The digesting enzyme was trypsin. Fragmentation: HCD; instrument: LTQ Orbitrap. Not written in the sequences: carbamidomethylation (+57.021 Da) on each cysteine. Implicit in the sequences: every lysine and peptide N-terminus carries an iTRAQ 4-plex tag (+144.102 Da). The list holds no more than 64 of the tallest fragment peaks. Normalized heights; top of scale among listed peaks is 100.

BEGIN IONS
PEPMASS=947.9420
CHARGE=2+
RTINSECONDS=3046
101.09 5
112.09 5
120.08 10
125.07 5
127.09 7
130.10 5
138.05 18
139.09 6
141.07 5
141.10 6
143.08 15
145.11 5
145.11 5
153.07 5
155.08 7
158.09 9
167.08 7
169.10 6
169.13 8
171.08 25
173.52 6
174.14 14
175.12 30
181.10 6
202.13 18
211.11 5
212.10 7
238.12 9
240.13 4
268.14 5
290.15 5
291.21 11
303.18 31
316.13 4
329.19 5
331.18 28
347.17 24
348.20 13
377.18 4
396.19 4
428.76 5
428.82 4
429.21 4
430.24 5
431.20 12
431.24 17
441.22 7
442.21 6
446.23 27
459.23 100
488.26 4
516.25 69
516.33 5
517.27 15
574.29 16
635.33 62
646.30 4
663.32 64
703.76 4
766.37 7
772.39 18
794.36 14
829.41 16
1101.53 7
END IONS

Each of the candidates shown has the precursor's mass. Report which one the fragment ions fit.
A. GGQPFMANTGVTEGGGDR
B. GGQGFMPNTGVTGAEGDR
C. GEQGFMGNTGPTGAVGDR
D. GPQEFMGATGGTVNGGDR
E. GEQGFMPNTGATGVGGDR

C
Count the b and y ions that match: 4 for A, 5 for B, 15 for C, 4 for D and 10 for E.

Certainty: 99%
Identified fragments:
ion	m/z
b3	459.23
b4	516.25
b5	663.32
a5	635.33
a2	303.18
y1	175.12
b2	331.18
y4	446.23
y3	347.17
b1	202.13
y8	772.39
a3	431.24
y6	574.29
y9	829.41
y5	517.27
b6	794.36
a1	174.14
imm(F)	120.08
y1-17	158.09
GP internal	155.08
y12	1101.53
GP-28 internal	127.09
a6	766.37
b3-18	441.22
b3-17	442.21
cleaved tag	145.11
imm(R-17)	112.09
y2	290.15
b5-17	646.30
a4	488.26
y4-17	429.21